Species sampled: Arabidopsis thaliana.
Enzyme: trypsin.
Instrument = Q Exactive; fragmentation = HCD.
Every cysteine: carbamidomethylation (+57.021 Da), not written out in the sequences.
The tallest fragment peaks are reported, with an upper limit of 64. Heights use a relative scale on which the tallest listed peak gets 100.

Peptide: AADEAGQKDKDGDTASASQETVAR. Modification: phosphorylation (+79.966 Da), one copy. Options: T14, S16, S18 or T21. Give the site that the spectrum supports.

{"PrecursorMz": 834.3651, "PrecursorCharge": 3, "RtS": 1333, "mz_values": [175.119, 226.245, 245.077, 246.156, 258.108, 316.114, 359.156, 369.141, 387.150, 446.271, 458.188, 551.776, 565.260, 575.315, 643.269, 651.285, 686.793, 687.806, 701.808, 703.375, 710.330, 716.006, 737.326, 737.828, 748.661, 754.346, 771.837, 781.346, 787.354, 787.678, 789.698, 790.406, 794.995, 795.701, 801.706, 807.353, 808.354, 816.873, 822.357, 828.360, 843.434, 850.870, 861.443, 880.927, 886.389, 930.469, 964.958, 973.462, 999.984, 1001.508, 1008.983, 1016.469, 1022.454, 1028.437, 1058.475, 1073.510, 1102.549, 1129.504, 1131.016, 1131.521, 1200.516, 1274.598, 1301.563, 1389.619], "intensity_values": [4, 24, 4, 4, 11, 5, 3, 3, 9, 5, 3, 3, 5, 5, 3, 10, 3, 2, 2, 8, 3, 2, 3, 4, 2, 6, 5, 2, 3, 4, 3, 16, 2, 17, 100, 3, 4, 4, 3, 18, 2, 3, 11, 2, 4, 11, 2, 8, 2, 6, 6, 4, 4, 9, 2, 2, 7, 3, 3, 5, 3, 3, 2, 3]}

Fits S16, not T14: b14++ at 701.808, b15++ at 737.326 and y9+ at 1028.437. Ion(s) y7+ at 790.406 and y8+ at 861.443: match for S16, no match for S18. Compatible with y6+ at 703.375, y7+ at 790.406 and y8+ at 861.443: S16. Not compatible: T21. It sits on S16: AADEAGQKDKDGDTAS[Phospho]ASQETVAR.

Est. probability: 0.99
Peak annotations: y1+ = 175.119 | int DE = 245.077 | y2+ = 246.156 | b3+ = 258.108 | int ADE = 316.114 | a4+ = 359.156 | b4-H2O+ = 369.141 | b4+ = 387.150 | y4+ = 446.271 | b5+ = 458.188 | y11-H3PO4++ = 551.776 | b11++ = 565.260 | y5+ = 575.315 | b7+ = 643.269 | b13++ = 651.285 | y13++ = 686.793 | b14++ = 701.808 | y6+ = 703.375 | b15++ = 737.326 | b15++ iso1 = 737.828 | y21+++ = 748.661 | b16-H3PO4++ = 771.837 | y7+ = 790.406 | p-H3PO4+++ = 801.706 | b17-H3PO4++ = 807.353 | y15++ = 808.354 | y16-H3PO4++ = 816.873 | p-H2O+++ = 828.360 | y8-H2O+ = 843.434 | b18-H3PO4++ = 850.870 | y8+ = 861.443 | y17-H3PO4++ = 880.927 | b9+ = 886.389 | y9-H3PO4+ = 930.469 | y19-H3PO4++ = 973.462 | y10-H3PO4+ = 1001.508 | y20-H3PO4++ = 1008.983 | y19++ = 1022.454 | y9+ = 1028.437 | y21-H3PO4++ = 1073.510 | y11-H3PO4+ = 1102.549 | b11+ = 1129.504 | y22-H3PO4++ = 1131.016 | y22-H3PO4++ iso1 = 1131.521 | y11+ = 1200.516 | y13-H3PO4+ = 1274.598 | b13+ = 1301.563 | y14-H3PO4+ = 1389.619